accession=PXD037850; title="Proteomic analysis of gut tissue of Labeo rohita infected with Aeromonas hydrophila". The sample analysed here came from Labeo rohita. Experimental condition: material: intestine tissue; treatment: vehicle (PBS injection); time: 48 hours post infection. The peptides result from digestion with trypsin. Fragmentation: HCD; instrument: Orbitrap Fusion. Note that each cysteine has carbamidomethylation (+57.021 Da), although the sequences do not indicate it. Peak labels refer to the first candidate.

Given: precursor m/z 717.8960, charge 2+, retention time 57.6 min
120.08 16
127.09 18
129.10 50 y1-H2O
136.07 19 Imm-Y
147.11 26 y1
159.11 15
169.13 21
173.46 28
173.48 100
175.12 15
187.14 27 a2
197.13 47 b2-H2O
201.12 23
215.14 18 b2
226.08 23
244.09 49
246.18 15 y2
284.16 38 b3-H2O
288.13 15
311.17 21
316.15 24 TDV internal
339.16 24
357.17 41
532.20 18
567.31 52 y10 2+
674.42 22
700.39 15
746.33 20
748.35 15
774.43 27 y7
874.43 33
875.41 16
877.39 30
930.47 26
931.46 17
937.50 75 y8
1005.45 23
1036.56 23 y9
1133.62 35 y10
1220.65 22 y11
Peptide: ITSPVYNTDVVVK (confidence 0.99)
Modifications: none
Molecular formula: C65H107N15O21
Intensity explained: 44%
Cleavages seen: 7 of 12
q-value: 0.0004
Source protein: Apolipoprotein B-100-like protein (ROHU_027250, A0A498LFK2)
Position in protein: 3139-3151
Stretches of unproven order: I1-T2, N7-V11